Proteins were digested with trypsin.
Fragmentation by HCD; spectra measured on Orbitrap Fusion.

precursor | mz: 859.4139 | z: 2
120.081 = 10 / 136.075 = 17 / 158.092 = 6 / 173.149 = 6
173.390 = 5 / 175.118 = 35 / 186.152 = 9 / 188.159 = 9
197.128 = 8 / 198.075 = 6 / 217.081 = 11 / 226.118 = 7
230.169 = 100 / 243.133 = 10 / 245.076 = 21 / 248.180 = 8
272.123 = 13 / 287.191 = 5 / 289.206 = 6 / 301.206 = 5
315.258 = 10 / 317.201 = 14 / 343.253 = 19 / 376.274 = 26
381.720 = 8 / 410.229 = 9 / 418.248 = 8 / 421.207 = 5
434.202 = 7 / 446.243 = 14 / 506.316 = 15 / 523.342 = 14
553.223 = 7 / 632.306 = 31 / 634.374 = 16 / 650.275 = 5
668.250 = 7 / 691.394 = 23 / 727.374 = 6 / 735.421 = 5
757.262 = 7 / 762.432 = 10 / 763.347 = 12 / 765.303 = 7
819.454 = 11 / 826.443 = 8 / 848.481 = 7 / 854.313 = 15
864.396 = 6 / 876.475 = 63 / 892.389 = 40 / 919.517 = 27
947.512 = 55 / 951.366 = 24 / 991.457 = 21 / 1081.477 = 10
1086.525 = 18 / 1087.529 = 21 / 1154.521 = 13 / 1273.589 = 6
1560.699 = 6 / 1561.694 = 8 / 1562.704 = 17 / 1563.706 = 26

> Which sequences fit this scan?
(+229.16)-SEADMEVYLFER, probability 99%

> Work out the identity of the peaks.
imm(F) (120.081); imm(Y) (136.075); y1-NH3 (158.092); y1 (175.118); whole tag (230.169); a1 (289.206); b1 (317.201); a2 (418.248); y3-NH3 (434.202); b2 (446.243); b4 (632.306); y5 (727.374); b5 (763.347); y6 (826.443); a6 (864.396); b6 (892.389); b7 (991.457); y8 (1086.525); y8 M+1 (1087.529); b8 (1154.521)

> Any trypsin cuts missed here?
It has none.

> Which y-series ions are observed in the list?
y1, y5, y6 and y8.

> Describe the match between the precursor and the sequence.
From the calculated m/z, 859.4189, an error of -5.8 ppm follows.

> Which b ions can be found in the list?
b1, b2, b4, b5, b6, b7 and b8.